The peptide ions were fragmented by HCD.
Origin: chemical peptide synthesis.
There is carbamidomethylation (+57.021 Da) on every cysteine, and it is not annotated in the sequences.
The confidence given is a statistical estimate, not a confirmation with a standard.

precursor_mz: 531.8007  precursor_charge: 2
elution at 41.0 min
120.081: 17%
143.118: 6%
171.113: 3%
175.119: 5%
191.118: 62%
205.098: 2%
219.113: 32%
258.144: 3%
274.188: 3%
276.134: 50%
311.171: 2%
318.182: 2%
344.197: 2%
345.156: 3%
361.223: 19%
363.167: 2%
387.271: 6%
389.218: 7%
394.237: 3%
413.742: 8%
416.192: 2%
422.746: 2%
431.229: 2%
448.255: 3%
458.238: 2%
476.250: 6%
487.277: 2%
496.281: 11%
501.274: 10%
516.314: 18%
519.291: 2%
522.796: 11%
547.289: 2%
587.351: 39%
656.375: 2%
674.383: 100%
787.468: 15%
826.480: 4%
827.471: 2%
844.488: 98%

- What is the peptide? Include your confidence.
  * AFGLSAELVR (confidence 99%)

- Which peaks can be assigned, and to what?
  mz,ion
175.119,y(1)+
274.188,y(2)+
387.271,y(3)+
516.314,y(4)+
587.351,y(5)+
674.383,y(6)+
787.468,y(7)+
394.237,y(7)++
844.488,y(8)+
422.746,y(8)++
496.281,y(9)++
219.113,b(2)+
276.134,b(3)+
389.218,b(4)+
476.250,b(5)+
547.289,b(6)+
656.375,y(6)-H2O+
826.480,y(8)-H2O+
413.742,y(8)-H2O++
487.277,y(9)-H2O++
458.238,b(5)-H2O+
191.118,a(2)+
361.223,a(4)+
448.255,a(5)+
519.291,a(6)+
522.796,precursor-H2O++
143.118,internal GL-CO
171.113,internal GL
205.098,internal FG
258.144,internal GLS
318.182,internal FGL
120.081,imm(F)

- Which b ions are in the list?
  b2, b3, b4, b5 and b6.

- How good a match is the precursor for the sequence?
  The error is -0.1 ppm, given a calculated m/z of 531.8007.